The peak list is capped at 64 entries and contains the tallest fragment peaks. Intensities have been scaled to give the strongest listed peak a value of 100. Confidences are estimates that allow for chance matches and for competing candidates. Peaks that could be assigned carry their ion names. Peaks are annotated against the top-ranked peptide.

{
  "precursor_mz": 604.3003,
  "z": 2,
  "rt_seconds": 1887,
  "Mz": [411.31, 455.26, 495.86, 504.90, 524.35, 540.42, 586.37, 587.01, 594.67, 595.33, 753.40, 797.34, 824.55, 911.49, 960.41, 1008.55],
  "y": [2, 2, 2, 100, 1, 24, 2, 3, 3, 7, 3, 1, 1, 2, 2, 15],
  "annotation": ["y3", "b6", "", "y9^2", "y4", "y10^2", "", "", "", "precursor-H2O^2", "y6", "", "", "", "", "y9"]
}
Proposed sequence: GAAPSANDLYTK
Confidence: high, 99%
Runners-up: none
Formula: C52H82N14O19
Intensity explained: 90%
Backbone bonds with an ion: 5 of 11
Neutral mass: 1206.586 Da

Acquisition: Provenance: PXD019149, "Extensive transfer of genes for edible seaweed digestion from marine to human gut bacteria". Sample from Bacteroides thetaiotaomicron. Experimental condition: strain: 3731. The peptides result from digestion with trypsin. Instrument: LTQ Orbitrap Classic (fragmentation by CID). Fragment masses are of low resolution, good to about 0.5 m/z.